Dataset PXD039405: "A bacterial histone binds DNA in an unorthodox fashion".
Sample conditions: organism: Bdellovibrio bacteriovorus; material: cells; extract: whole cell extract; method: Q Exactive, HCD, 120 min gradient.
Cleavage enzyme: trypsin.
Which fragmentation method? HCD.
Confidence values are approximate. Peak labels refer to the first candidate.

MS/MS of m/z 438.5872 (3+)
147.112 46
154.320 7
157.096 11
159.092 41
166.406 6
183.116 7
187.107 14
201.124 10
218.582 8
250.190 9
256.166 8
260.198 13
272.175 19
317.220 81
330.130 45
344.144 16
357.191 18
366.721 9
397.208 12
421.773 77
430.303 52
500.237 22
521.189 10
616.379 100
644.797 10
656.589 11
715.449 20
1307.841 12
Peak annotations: y1 at 147.11, y2 at 260.20, y3 at 317.22, y4 at 430.30, y5 at 616.38, y6 at 715.45, b2 at 157.10, b3 at 256.17, VDD internal at 330.13, DDL internal at 344.14, WLG internal at 357.19, imm(W) at 159.09
Peptide candidates:
  GVVDDLVWLGLK - almost certain, 99%
PTMs: none; Formula: C62H100N14O17; Calculated mass: 1312.7391 Da; Precursor error: +0.5 ppm; Matched intensity: 65%; Bonds covered: 8 of 11; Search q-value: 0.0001; Source protein: Glutamate--tRNA ligase (gltX, Q6MKR6); Organism: Bdellovibrio bacteriovorus; Stretches of unproven order: G1-V2, D4-L6